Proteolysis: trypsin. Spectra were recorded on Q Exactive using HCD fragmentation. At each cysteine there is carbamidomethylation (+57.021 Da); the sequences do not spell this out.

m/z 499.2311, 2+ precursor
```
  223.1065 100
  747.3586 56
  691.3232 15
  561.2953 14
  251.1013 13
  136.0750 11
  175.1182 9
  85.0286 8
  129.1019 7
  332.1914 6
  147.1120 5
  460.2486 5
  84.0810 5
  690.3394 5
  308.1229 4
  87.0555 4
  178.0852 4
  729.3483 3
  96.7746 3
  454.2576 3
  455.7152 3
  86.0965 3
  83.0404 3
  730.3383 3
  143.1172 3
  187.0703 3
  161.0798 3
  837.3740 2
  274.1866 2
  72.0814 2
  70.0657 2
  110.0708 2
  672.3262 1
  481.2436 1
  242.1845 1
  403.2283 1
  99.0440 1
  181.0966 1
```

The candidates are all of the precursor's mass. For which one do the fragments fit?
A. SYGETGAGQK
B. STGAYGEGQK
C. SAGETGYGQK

Selected: A, SYGETGAGQK.

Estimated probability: 99%
Fragment matches: 84.0810 is K-NH3 immonium, 129.1019 is y1-H2O+, 136.0750 is Y immonium, 147.1120 is y1+, 187.0703 is int(GE), 223.1065 is a2+, 251.1013 is b2+, 308.1229 is b3+, 332.1914 is y3+, 403.2283 is y4+, 455.7152 is y9++, 460.2486 is y5+, 561.2953 is y6+, 672.3262 is y7-H2O+, 690.3394 is y7+, 729.3483 is y8-H2O+, 730.3383 is y8-NH3+, 747.3586 is y8+